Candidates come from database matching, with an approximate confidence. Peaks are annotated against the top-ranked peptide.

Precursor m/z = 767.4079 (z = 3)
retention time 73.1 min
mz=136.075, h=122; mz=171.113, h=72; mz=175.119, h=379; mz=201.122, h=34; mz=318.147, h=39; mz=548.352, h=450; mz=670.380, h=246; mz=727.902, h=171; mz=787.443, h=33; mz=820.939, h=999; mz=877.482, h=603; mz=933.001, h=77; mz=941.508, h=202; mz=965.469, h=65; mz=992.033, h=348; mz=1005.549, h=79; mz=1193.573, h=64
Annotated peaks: {"y1": 175.12, "y10(2+)": 548.35, "y12(2+)": 670.38, "y13(2+)": 727.90, "y14(2+)": 820.94, "y15(2+)": 877.48, "y16(2+)": 941.51, "y17(2+)": 992.03, "b2": 171.11, "b3": 318.15, "y16-NH3(2+)": 933.00, "int(VT)": 201.12}
Putative IDs:
1. LGM(+15.99)TQIWDEN(+0.98)GVLRPVTVVR - 0.90
Modified residues: oxidation on M3 and deamidation on N10; Molecular formula: C101H166N28O31S; Theoretical neutral mass: 2299.1995 Da; Mass error: +1.1 ppm; Explained intensity: 91%; Measured neutral mass: 2299.202 Da; Order taken from the database: L1-G2, E9-N10, G11-V19

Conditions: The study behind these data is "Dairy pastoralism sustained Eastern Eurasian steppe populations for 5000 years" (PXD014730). Sample conditions: organism: Homo sapiens (ancient); material: dental calculus; extract: demineralized, SP3 protein extraction. The peptides come from proteins digested with trypsin. Data acquired on Q Exactive.